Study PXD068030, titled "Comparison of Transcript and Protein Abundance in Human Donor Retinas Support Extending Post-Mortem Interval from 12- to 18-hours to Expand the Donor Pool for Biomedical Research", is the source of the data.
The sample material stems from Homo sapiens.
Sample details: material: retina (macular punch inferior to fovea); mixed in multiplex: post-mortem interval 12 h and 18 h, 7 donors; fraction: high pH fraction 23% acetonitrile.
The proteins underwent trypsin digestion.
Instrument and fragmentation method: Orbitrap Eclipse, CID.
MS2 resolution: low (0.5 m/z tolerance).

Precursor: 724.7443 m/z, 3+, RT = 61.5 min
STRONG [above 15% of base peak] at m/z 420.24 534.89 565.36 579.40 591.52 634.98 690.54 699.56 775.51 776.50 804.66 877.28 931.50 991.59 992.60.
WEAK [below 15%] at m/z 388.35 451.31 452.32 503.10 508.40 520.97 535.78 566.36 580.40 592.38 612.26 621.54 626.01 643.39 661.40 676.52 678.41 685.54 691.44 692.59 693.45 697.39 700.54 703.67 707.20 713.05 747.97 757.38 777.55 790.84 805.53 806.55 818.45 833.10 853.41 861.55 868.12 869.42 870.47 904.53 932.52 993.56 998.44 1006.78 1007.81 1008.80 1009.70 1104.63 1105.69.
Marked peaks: 451.31: y1 +K[TMTpro], 508.40: y2 +G, 565.36: y3 +G, 678.41: y4 +L, 775.51: y5 +P, 388.35: y5(2+), 904.53: y6 +E, 991.59: y7 +S, 1104.63: y8 +L, 621.54: y9(2+) +H, 877.28: y14(2+), 420.24: b1 +[TMTpro]-D, 818.45: b5, 931.50: b6 +L, 534.89: b7(2+) +H, 591.52: b8(2+) +L, 634.98: b9(2+) +S, 699.56: b10(2+) +E, 747.97: b11(2+) +P, 804.66: b12(2+) +L, 833.10: b13(2+) +G, 861.55: b14(2+) +G, 661.40: y4-NH3, 626.01: b9-H2O(2+), 690.54: b10-H2O(2+), 452.32: y1 M+1, 566.36: y3 M+1, 776.50: y5 M+1, 932.52: b6 M+1, 992.60: y7 M+1, 1105.69: y8 M+1
What it could be:
1) [TMTpro]-DPAETLHLSEPLGGK[TMTpro]	very strong
Modified residues: a TMTpro tag on the N-terminus and a TMTpro tag on K15; Species: Homo sapiens; Observed mass: 2171.211 Da; Residues whose order the peaks leave open: P2-T5